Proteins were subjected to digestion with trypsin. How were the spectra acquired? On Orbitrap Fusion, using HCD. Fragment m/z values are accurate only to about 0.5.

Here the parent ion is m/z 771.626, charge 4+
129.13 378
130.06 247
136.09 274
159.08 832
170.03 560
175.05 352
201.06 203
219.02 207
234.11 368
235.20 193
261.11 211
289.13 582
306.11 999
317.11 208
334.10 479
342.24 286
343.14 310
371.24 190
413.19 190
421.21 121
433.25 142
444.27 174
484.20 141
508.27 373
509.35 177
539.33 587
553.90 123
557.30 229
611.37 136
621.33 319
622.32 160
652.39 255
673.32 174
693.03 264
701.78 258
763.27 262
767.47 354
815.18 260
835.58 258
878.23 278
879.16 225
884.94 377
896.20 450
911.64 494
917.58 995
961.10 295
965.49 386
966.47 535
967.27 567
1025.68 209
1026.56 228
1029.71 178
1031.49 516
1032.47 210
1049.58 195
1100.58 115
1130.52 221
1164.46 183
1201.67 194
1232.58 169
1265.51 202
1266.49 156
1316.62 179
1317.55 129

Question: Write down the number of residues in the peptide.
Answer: The peptide is 26 residues long.

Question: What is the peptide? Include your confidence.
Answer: WFVFDTETKDLVTVHTDGNEQLSVM[Oxidation]R, probability 0.99

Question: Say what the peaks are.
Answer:
- 175.05: y1+
- 421.21: y3+
- 508.27: y4+
- 621.33: y5+
- 1049.58: y9+
- 1164.46: y10+
- 1265.51: y11+
- 701.78: y12++
- 965.49: y17++
- 1029.71: y18++
- 835.58: y22+++
- 917.58: y24+++
- 966.47: y25+++
- 334.10: b2+
- 433.25: b3+
- 1031.49: y9-H2O+
- 306.11: a2+
- 159.08: immonium W
- 622.32: y5+ M+1
- 1266.49: y11+ M+1

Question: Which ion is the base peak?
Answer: The annotation at m/z 306.11 is a2+, which stands for the first 2 residues (WF), charge 1+, minus CO.

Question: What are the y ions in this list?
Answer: y1, y3, y4, y5, y9, y10, y11, y12, y17, y18, y22, y24 and y25.